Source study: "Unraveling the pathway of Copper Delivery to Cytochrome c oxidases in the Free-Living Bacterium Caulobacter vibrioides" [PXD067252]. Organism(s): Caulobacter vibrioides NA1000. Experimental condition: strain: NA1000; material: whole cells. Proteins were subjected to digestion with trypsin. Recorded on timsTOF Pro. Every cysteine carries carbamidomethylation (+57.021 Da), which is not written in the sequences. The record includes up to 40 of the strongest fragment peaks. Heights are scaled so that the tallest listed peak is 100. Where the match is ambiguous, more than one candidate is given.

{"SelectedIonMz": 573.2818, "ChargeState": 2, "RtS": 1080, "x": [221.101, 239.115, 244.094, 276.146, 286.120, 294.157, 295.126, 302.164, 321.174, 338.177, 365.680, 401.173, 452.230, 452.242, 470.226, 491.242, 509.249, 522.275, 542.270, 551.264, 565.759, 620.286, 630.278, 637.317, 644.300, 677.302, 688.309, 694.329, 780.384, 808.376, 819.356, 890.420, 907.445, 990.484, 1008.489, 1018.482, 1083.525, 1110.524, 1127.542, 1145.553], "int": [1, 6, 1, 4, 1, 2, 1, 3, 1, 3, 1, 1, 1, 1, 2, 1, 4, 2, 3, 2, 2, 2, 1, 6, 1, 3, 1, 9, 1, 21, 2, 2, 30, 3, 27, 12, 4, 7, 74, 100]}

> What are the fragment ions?
ion	m/z
y5	637.32
y6	694.33
y8	907.45
y9	1008.49
b2	239.12
b3	338.18
b4	452.23
b5	509.25
b8	808.38
y5-NH3	620.29
y6-NH3	677.30
y8-NH3	890.42
y9-H2O	990.48
b2-H2O	221.10
b5-H2O	491.24
a8	780.38
prec	1145.55

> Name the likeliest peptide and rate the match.
HTVNGPAMYR
Estimated confidence: 99%

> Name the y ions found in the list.
y5, y6, y8 and y9.

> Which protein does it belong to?
GMP synthase [glutamine-hydrolyzing] (guaA, B8GVI7), residues 181 to 190.

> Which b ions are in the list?
b2, b3, b4, b5 and b8.